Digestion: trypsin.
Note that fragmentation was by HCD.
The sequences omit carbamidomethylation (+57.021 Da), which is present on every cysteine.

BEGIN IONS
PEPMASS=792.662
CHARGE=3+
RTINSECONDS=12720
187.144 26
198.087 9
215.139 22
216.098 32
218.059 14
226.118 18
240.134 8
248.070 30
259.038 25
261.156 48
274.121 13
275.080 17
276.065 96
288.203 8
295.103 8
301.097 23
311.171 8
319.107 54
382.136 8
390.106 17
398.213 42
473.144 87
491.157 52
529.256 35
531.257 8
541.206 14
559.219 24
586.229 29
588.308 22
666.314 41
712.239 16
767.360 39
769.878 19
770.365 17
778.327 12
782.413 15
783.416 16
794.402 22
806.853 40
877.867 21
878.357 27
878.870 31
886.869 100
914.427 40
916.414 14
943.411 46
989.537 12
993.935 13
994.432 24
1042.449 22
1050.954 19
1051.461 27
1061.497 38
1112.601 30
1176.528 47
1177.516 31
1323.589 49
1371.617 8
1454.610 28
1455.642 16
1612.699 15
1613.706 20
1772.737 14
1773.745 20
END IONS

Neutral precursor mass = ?
Taking the proton mass 1.00728 off the m/z and then multiplying by 3 gives 2374.964 Da.

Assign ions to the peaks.
261.16  y2
398.21  y3
529.26  y4
666.31  y5
767.36  y6
914.43  y7
1061.50  y8
531.26  y8++
1176.53  y9
1323.59  y10
1612.70  y13
806.85  y13++
1772.74  y14
886.87  y14++
943.41  y15++
993.94  y16++
1050.95  y17++
276.07  b2
390.11  b3
491.16  b4
877.87  y14-H2O++
878.36  y14-NH3++
1042.45  y17-NH3++
473.14  b4-H2O
586.23  b5-H2O
248.07  a2
187.14  int TI-CO
198.09  int NT-H2O
215.14  int TI
216.10  int NT
218.06  int CG
274.12  int IC
275.08  int CN
301.10  int CGT-H2O
319.11  int CGT
994.43  y16++ 13C
1051.46  y17++ 13C
1613.71  y13 13C
1773.75  y14 13C

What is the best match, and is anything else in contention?
DCNTICGTMFDFFTHMHNK [99%]